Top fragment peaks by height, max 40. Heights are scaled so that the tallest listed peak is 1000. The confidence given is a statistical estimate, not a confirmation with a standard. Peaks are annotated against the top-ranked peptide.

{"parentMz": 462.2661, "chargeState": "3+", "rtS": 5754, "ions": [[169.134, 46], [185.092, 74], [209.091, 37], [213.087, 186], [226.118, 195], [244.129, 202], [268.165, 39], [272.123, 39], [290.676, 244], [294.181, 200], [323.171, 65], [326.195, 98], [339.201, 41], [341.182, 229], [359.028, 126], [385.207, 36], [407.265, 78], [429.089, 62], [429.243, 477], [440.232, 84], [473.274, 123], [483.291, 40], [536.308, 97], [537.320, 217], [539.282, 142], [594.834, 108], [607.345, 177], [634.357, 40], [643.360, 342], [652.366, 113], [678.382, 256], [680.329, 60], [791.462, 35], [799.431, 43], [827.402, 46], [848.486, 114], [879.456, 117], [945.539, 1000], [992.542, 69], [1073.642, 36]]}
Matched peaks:
* 169.134 = a(2)
* 185.092 = int(PD-CO)
* 213.087 = int(PD)
* 244.129 = int(DK)
* 268.165 = int(PGI)
* 272.123 = int(AAE)
* 294.181 = y(2)
* 339.201 = int(PGIA)
* 341.182 = int(PDK)
* 385.207 = int(IAAE)
* 407.265 = y(3)
* 429.243 = y(12)+++
* 473.274 = y(9)++
* 536.308 = y(4)
* 537.320 = y(10)++
* 539.282 = int(PGIAAE)
* 594.834 = y(11)++
* 607.345 = y(5)
* 634.357 = y(12)-H2O++
* 643.360 = y(12)++
* 678.382 = y(6)
* 791.462 = y(7)
* 848.486 = y(8)
* 945.539 = y(9)
* 1073.642 = y(10)
Sequence: VPDKPGIAAEIFK
Probability: 99%
PTMs: none | Molecular formula: C65H105N15O18 | Precursor mass error: +0.2 ppm | Explained intensity: 76% | Bond coverage: 11 of 12 | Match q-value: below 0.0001 | Residues the ladder does not order: F12-K13

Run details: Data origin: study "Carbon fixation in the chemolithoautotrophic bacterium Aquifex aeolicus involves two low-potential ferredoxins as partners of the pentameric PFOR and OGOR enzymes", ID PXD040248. The biological source of the sample is Aquifex aeolicus. The sample: strain: VF5; material: cells; medium: SME mineral medium with thiosulfate under H2/CO2; time: late exponential phase; extract: total protein extract (5% SDS), S-Trap digestion. The protease used was trypsin. How were the spectra acquired? On Q Exactive, using HCD.